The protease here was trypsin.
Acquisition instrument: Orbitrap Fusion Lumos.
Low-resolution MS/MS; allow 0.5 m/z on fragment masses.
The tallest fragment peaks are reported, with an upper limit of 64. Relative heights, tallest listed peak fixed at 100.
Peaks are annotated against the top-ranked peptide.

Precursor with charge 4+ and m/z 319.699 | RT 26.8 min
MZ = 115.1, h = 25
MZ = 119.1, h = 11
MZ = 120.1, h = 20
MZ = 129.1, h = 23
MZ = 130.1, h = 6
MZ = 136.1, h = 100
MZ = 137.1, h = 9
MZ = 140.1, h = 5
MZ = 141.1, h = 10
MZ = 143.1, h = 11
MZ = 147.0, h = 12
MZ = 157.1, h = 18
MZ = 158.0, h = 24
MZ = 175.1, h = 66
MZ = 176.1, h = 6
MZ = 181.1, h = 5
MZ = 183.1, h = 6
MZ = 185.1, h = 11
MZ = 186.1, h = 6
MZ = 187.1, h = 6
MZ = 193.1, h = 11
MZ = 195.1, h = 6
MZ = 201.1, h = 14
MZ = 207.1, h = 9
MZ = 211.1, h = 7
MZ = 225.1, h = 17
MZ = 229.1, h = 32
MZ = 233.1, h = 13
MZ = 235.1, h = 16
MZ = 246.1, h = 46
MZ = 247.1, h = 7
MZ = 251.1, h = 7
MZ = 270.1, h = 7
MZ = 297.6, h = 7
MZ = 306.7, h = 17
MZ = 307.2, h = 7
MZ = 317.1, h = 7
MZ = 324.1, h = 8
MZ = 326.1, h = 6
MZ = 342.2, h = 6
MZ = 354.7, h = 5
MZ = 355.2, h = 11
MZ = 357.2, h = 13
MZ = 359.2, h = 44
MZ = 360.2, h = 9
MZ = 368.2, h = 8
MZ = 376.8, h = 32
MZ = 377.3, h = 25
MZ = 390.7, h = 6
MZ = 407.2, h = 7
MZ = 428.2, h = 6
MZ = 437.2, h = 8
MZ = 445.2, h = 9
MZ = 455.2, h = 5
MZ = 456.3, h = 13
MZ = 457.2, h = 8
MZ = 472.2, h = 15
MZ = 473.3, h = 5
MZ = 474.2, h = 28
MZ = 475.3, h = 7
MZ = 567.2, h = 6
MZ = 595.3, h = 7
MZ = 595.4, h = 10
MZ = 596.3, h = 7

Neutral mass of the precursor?
Take the m/z, subtract 1.00728, multiply what remains by 4, and you get 1274.767 Da.

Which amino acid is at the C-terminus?
Residue: arginine (R).

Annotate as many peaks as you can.
a1 (129.1), b2++ (136.1), y1-H2O (157.1), y1 (175.1), b4++ or y2-NH3 (229.1), y2 (246.1), b2 (270.1), b5++ or b8+++ (306.7), y3-NH3 (342.2), b6++ (355.2), b3 (357.2), y3 (359.2), y3 isotope (360.2), b7++ (390.7), b4 (456.3), y5 (567.2)

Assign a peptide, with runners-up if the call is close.
RLSVRPAHLAR (99%)

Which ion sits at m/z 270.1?
m/z 270.1 is identified as b2, representing the first 2 residues (RL), charge 1+.

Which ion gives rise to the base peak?
Identity of m/z 136.1: b2++ - the first 2 residues (RL), charge 2+.

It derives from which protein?
Protein YciI (yciI, P0AB55), residues 17 to 27.